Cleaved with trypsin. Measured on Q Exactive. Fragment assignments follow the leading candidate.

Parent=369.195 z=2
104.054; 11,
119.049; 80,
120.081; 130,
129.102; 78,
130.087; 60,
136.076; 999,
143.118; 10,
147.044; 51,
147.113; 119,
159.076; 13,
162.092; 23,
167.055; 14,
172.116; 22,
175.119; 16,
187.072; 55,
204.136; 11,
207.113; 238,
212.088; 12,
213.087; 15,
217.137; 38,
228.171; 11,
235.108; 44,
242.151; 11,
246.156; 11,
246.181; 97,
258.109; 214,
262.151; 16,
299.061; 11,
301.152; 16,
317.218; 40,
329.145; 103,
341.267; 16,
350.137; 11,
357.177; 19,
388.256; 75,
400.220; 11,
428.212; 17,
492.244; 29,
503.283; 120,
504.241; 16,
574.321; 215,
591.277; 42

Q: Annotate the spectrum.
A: 147.113 = y1+, 246.181 = y2+, 317.218 = y3+, 388.256 = y4+, 503.283 = y5+, 574.321 = y6+, 235.108 = b2+, 350.137 = b3+, 591.277 = b6+, 129.102 = y1-H2O+, 130.087 = y1-NH3+, 228.171 = y2-H2O+, 207.113 = a2+, 159.076 = internal AD-CO, 187.072 = internal AD, 242.151 = internal AAV, 258.109 = internal ADA, 329.145 = internal ADAA, 357.177 = internal DAAV, 136.076 = imm Y

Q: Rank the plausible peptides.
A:
* YADAAVK, confident

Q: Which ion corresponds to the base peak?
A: What appears at m/z 136.076 is imm Y, namely the immonium ion of tyrosine.